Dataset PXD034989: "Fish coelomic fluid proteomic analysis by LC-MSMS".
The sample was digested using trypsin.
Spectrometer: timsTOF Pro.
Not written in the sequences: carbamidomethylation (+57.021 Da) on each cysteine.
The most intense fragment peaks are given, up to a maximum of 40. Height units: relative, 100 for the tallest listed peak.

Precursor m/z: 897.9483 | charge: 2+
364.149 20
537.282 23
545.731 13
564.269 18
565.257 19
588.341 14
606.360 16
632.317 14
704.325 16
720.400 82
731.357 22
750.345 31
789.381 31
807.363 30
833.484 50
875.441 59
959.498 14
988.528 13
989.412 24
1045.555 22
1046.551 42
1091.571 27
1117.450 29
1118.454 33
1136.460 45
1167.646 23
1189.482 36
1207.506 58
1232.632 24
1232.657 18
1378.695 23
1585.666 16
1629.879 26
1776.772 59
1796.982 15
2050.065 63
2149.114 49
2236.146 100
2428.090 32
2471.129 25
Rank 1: TDSLFWGLPLQM[Oxidation]GWK [fairly confident]
PTMs: oxidation on M12
Molecular formula: C85H123N19O22S
Theoretical neutral mass: 1793.8811 Da
Bond coverage: 5 of 14
Neutral mass: 1793.882 Da
Order not shown by the fragments: T1-L4, P9-K15
Assigned peaks:
b(5) 564.269
b(6) 750.345
b(7) 807.363
y(7) 875.441
y(8) 988.528
y(9) 1045.555
y(11) 1378.695